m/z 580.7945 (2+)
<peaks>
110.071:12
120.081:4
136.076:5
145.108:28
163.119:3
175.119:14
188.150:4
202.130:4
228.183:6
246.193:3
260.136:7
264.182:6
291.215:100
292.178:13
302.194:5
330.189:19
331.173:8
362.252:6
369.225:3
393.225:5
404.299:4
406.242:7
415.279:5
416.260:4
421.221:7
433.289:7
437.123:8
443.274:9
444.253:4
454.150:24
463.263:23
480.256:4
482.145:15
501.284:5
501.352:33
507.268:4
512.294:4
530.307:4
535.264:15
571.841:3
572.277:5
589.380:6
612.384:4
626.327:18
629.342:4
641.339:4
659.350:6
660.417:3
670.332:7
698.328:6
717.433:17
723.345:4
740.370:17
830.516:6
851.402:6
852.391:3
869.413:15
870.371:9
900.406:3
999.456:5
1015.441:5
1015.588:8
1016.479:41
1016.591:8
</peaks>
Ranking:
1) [iTRAQ4plex]-FENYGDK[iTRAQ4plex] (confidence 99%)
Modifications: an iTRAQ 4-plex tag on the N-terminus and an iTRAQ 4-plex tag on K7
Theoretical neutral mass: 1159.5753 Da
Share of listed intensity explained: 47%
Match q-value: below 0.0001
Protein: Heterogeneous nuclear ribonucleoprotein U-like protein 1 (Hnrnpul1, Q8VDM6)
Location: 317-323
Species: Mus musculus
Order taken from the database: none
What each peak is:
<peaks>
110.071:12 = n/a
120.081:4 = immonium F
136.076:5 = immonium Y
145.108:28 = tag ion
163.119:3 = n/a
175.119:14 = n/a
188.150:4 = n/a
202.130:4 = n/a
228.183:6 = n/a
246.193:3 = n/a
260.136:7 = n/a
264.182:6 = a1
291.215:100 = y1
292.178:13 = b1
302.194:5 = n/a
330.189:19 = n/a
331.173:8 = n/a
362.252:6 = n/a
369.225:3 = n/a
393.225:5 = a2
404.299:4 = n/a
406.242:7 = y2
415.279:5 = n/a
416.260:4 = n/a
421.221:7 = b2
433.289:7 = n/a
437.123:8 = n/a
443.274:9 = n/a
444.253:4 = n/a
454.150:24 = n/a
463.263:23 = y3
480.256:4 = n/a
482.145:15 = n/a
501.284:5 = n/a
501.352:33 = n/a
507.268:4 = a3
512.294:4 = n/a
530.307:4 = n/a
535.264:15 = b3
571.841:3 = n/a
572.277:5 = precursor-NH3++
589.380:6 = n/a
612.384:4 = n/a
626.327:18 = y4
629.342:4 = n/a
641.339:4 = n/a
659.350:6 = n/a
660.417:3 = n/a
670.332:7 = a4
698.328:6 = b4
717.433:17 = n/a
723.345:4 = y5-NH3
740.370:17 = y5
830.516:6 = n/a
851.402:6 = y6-H2O
852.391:3 = y6-NH3
869.413:15 = y6
870.371:9 = b6
900.406:3 = n/a
999.456:5 = n/a
1015.441:5 = n/a
1015.588:8 = n/a
1016.479:41 = n/a
1016.591:8 = n/a
</peaks>

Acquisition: Derived from Mus musculus. Experimental condition: material: sperm; itraq mix: Cmtm4 knockout and wild type. enzyme=trypsin. The mass spectrometer used for acquisition was Q Exactive.